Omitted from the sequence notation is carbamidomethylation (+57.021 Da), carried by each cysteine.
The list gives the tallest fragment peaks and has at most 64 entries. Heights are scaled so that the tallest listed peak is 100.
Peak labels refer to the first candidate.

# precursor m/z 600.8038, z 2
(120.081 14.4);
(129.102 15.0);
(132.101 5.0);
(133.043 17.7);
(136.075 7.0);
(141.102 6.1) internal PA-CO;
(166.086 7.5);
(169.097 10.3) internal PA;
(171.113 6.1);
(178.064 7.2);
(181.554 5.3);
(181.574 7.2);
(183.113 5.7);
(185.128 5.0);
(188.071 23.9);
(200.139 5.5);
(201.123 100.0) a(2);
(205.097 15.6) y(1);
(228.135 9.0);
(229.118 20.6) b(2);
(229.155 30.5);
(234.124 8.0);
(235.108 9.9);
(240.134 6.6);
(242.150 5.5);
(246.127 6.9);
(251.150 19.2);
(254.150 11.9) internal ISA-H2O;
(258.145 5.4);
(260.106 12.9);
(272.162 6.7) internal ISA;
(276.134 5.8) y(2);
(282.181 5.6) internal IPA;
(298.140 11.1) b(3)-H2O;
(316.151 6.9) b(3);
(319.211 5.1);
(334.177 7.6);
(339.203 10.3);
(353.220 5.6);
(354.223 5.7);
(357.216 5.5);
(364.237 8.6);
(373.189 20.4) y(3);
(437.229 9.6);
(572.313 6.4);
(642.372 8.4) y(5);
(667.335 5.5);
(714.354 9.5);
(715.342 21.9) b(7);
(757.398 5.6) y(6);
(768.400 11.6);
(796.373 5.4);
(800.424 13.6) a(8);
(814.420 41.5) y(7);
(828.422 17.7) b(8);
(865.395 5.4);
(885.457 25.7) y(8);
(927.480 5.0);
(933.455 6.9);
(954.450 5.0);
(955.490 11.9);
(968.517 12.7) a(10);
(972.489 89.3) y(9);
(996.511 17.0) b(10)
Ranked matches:
* DISAGDRIPAW, almost certain
Formula: C53H81N15O17
Share of listed intensity explained: 56%
Bonds covered: 9 of 10
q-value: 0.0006
Protein match: Protein FAM171B (FAM171B, Q6P995)
Protein positions: 282-292
Cleavage: one end was not made by the enzyme
Stretches of unproven order: D1-I2

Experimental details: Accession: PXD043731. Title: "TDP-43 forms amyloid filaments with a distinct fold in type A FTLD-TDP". The sample derives from Homo sapiens. Enzyme: chymotrypsin. Acquisition details: instrument Orbitrap Eclipse, fragmentation HCD.